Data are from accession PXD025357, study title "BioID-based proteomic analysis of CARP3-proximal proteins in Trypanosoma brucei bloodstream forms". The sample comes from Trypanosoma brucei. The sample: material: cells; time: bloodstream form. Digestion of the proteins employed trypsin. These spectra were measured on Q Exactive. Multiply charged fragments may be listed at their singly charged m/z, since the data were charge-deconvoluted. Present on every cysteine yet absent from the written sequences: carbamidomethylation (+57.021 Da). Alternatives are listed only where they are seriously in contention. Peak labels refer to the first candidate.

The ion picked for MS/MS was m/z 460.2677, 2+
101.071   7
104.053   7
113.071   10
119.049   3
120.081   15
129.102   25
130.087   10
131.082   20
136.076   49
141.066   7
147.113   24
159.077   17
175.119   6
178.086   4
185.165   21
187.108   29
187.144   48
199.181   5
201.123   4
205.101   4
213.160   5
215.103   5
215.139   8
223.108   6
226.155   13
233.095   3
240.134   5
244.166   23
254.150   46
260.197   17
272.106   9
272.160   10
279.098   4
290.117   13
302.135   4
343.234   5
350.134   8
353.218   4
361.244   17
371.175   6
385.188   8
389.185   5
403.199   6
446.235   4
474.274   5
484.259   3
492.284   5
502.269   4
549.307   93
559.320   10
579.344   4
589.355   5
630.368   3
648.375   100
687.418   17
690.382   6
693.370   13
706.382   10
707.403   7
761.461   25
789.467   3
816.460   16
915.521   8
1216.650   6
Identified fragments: y1+ (147.113), y2+ (260.197), y3+ (361.244), y4+ (492.284), y5+ (549.307), y6+ (648.375), y7+ (761.461), b2+ (159.077), b3+ (272.160), y1-H2O+ (129.102), y1-NH3+ (130.087), y3-H2O+ (343.234), y4-H2O+ (474.274), y6-H2O+ (630.368), b2-H2O+ (141.066), b3-H2O+ (254.150), b4-H2O+ (353.218), a2+ (131.082), a3+ (244.166), IV-CO internal (185.165), TI-CO internal (187.144), MT-CO internal (205.101), IV internal (213.160), TI internal (215.139), MT internal (233.095), GMT-H2O internal (272.106), GMT internal (290.117), VGMT internal (389.185), GMTL internal (403.199), imm M (104.053)
Likeliest peptide: GTIVGMTLK (prob. 99%)
Formula: C40H74N10O12S
Theoretical neutral mass: 918.5208 Da
Precursor error: +0.0 ppm
Intensity explained: 66%
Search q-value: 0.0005
Taxon: Trypanosoma brucei
Neutral mass: 918.521 Da